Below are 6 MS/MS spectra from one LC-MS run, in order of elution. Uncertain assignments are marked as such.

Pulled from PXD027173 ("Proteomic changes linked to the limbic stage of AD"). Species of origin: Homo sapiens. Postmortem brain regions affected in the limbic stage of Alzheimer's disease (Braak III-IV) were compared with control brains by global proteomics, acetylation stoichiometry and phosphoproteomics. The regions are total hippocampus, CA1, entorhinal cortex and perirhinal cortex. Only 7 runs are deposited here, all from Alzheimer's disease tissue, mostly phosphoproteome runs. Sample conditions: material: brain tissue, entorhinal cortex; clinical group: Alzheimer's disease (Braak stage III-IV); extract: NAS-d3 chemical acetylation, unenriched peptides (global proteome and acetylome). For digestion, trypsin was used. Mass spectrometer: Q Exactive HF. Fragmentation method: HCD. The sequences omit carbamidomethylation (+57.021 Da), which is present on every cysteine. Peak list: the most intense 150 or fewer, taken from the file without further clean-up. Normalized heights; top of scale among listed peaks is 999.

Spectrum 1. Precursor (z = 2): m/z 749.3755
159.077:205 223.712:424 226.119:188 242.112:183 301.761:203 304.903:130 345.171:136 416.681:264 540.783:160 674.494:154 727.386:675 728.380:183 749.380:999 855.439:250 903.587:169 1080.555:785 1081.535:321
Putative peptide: SATASPQQPQAQQR - 0.90
Fragment ions: 727.386 y6, 855.439 y7 +Q, 1080.555 y9 +PQ, 540.783 y9++, 159.077 b2 +SA, 242.112 b3-H2O, 749.380 precursor++, 226.119 int. PQ

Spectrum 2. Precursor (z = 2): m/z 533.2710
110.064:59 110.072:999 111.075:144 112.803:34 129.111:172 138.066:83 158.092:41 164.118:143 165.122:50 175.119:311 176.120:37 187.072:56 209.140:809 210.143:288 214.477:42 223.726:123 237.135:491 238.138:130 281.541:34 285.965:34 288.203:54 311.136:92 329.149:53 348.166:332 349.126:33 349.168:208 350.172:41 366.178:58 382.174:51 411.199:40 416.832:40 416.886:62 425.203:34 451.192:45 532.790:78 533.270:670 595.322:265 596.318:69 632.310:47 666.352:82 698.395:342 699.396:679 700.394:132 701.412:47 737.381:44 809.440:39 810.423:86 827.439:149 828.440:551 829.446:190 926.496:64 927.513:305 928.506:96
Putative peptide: EGAAAAPPPER - 0.75
Fragment ions: 175.119 y1 +R, 595.322 y5, 666.352 y6 +A, 737.381 y7 +A, 187.072 b2 +EG, 329.149 b4 +AA, 158.092 y1-NH3, 311.136 b4-H2O, 382.174 b5-H2O, 533.270 precursor++

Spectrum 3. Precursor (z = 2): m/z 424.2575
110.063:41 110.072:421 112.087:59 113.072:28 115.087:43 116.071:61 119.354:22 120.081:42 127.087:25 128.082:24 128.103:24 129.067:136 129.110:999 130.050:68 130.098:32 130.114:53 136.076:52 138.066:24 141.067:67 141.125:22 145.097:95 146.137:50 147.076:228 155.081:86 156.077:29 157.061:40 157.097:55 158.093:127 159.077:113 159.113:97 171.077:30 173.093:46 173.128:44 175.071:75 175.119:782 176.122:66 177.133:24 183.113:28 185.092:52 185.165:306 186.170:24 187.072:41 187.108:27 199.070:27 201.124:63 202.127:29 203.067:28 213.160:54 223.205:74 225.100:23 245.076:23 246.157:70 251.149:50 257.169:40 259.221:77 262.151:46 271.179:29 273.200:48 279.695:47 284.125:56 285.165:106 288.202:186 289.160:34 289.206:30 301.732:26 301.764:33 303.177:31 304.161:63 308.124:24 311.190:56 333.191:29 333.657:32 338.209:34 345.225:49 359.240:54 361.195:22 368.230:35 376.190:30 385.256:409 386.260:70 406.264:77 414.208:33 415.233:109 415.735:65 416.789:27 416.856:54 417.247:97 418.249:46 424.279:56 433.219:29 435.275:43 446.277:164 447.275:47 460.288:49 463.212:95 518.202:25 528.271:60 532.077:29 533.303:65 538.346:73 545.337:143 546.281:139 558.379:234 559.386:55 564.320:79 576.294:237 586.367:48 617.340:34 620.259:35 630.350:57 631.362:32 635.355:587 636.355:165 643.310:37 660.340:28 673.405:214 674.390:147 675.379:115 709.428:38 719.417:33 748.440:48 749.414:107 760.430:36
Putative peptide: VLFELAR - 0.60
Fragment ions: 175.119 y1 +R, 246.157 y2 +A, 359.240 y3 +L, 635.355 y5 +FE, 748.440 y6 +L, 213.160 b2 +VL, 673.405 b6, 158.093 y1-NH3, 617.340 y5-H2O, 185.165 a2, 112.087 immonium R-NH3, 120.081 immonium F, 176.122 y1 iso1, 186.170 a2 iso1, 636.355 y5 iso1

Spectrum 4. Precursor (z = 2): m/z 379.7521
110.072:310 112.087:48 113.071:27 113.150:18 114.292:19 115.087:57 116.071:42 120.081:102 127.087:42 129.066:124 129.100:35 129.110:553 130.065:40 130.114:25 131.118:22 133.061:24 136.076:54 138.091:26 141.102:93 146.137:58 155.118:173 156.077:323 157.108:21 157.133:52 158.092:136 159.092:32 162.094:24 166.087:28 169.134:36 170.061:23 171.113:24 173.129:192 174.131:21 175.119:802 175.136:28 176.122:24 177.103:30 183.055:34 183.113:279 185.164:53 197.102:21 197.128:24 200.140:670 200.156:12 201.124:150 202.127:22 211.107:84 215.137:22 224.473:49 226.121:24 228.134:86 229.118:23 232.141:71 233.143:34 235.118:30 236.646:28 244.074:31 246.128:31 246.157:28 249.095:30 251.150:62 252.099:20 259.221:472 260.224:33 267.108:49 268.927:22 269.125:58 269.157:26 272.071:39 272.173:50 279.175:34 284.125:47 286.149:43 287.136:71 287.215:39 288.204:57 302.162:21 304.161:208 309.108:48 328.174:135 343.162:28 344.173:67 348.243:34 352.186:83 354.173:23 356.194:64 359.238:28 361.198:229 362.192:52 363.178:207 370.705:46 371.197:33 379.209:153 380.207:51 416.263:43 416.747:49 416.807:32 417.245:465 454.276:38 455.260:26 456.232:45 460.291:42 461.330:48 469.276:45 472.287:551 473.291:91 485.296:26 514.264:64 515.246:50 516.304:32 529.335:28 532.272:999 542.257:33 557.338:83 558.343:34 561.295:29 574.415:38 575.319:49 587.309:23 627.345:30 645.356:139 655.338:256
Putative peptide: no peptide assigned

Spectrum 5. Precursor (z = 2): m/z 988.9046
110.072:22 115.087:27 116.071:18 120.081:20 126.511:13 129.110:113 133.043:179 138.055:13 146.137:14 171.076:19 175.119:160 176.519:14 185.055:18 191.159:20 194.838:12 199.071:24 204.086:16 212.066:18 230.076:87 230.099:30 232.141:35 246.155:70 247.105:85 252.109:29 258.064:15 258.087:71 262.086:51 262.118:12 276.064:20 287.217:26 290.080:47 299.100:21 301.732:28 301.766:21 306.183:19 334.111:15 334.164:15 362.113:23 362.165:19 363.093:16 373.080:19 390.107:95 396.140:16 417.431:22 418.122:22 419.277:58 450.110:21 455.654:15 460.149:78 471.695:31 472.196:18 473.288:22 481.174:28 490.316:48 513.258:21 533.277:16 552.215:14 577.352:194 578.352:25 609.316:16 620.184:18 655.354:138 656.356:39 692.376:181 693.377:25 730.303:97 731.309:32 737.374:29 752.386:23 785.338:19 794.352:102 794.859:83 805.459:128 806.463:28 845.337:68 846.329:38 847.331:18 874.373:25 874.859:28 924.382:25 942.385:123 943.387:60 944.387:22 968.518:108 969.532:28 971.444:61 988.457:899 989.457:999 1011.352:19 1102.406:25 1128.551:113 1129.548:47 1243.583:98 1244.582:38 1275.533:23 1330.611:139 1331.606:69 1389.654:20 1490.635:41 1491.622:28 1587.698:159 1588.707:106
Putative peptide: unknown

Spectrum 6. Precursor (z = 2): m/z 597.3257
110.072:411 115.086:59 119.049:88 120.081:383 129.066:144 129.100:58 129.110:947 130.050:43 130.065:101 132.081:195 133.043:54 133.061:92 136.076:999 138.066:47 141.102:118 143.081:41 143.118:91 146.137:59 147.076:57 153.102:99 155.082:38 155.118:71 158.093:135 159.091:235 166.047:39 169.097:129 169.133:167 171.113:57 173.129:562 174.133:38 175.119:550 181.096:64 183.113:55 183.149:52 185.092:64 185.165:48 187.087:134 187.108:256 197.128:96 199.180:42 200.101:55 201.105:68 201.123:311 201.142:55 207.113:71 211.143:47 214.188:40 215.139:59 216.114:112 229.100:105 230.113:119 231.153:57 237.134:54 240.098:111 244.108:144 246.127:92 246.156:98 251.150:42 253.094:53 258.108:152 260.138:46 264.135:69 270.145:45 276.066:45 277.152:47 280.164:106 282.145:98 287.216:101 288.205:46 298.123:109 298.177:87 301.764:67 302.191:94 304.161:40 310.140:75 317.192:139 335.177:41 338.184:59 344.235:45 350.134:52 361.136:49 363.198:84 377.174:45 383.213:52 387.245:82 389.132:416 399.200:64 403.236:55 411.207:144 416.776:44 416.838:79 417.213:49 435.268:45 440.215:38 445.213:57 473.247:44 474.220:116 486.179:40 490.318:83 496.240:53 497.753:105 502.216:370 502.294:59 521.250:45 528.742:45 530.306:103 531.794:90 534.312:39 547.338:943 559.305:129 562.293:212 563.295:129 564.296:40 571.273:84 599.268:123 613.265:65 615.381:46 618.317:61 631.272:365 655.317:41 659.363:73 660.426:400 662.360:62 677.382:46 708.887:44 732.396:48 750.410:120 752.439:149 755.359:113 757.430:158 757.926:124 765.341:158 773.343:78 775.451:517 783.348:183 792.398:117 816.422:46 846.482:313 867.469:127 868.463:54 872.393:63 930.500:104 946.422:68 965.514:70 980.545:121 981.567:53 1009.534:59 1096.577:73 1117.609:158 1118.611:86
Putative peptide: no peptide assigned